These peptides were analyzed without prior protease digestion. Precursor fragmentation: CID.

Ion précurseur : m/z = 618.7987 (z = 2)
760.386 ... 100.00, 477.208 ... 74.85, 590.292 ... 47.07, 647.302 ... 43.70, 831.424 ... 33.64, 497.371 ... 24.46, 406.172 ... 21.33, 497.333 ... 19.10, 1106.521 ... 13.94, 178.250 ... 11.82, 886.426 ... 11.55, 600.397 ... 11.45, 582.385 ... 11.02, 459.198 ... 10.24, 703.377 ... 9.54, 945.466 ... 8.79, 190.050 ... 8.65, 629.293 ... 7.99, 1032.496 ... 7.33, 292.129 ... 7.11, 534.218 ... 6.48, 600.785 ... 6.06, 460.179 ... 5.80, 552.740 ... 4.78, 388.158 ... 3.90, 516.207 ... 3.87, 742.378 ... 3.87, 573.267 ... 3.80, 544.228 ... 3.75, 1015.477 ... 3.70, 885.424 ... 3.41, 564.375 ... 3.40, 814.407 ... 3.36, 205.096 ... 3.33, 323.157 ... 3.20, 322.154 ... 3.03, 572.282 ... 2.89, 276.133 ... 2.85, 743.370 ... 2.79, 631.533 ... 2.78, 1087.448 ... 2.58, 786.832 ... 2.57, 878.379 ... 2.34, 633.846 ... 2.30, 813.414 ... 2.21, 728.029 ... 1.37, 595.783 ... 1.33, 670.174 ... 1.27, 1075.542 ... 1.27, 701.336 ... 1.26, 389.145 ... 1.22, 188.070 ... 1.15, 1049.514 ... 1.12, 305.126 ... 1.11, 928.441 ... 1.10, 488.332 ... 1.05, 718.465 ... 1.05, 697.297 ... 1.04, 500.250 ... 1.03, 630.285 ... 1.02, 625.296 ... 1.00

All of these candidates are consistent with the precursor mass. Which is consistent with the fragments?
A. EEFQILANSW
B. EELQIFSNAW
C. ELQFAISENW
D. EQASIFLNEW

A fits best.

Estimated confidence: 0.99
Fragment annotation: y1 (205.096) | internal FQ (276.133) | y2 (292.129) | y3-H2O (388.158) | y3-NH3 (389.145) | y3 (406.172) | y4-H2O (459.198) | y4-NH3 (460.179) | y4 (477.208) | b4-H2O (516.207) | b4 (534.218) | y5-H2O (572.282) | y5-NH3 (573.267) | y5 (590.292) | b5-H2O (629.293) | b5 (647.302) | y6 (703.377) | b6-H2O (742.378) | b6 (760.386) | b7-H2O (813.414) | b7 (831.424) | b8-NH3 (928.441) | b8 (945.466) | b9-NH3 (1015.477) | b9 (1032.496)